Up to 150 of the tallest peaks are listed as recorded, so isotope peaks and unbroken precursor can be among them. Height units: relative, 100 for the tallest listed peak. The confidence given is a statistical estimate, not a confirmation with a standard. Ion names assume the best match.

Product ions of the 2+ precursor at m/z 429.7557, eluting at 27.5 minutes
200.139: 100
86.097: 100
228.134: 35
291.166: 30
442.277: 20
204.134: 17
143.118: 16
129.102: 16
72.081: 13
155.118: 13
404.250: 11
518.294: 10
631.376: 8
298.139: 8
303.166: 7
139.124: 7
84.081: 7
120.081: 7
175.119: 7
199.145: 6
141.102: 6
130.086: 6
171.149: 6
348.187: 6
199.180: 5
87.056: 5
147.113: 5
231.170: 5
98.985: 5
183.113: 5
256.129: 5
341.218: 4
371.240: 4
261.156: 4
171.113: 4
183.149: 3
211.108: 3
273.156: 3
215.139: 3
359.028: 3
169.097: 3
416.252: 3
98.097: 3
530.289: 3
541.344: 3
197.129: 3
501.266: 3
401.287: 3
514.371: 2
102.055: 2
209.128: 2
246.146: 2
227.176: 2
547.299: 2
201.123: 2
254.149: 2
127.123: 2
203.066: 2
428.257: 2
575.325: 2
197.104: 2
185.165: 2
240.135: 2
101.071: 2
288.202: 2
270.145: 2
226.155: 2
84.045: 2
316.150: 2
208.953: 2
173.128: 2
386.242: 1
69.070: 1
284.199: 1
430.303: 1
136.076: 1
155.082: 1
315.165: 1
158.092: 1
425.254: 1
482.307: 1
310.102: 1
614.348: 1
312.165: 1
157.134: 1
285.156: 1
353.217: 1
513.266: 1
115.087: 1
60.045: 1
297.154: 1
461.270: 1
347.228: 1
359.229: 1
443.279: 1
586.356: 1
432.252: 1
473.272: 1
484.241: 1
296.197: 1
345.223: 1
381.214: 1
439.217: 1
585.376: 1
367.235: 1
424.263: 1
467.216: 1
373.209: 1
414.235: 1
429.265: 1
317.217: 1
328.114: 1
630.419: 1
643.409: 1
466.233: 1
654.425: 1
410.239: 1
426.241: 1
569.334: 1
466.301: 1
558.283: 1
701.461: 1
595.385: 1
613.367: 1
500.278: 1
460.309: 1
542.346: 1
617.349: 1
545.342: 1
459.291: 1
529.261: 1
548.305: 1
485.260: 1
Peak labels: 175.119 -> y1 +R; 288.202 -> y2 +I; 518.294 -> y4 +TE; 631.376 -> y5 +L; 171.113 -> b1 +(+57.02)-L; 228.134 -> b2 +G; 341.218 -> b3 +L; 158.092 -> y1-NH3; 500.278 -> y4-H2O; 501.266 -> y4-NH3; 613.367 -> y5-H2O; 614.348 -> y5-NH3; 143.118 -> a1; 200.139 -> a2; 197.129 -> int LT-H2O; 215.139 -> int LT; 84.045 -> imm(E-H2O); 86.097 -> imm(L/I); 102.055 -> imm(E)
Putative IDs:
- (+57.02)-LGLTEIR (more likely than not, 75%)
Neutral mass: 857.497 Da

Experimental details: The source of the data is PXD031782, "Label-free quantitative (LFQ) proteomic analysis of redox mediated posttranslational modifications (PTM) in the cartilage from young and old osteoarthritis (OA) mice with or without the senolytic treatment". The origin of the sample is Mus musculus. Recorded for this sample: strain: C57BL/6; material: knee joint cartilage; health: osteoarthritis (anterior cruciate ligament transection). Cleaved with trypsin. MS used: Q Exactive HF.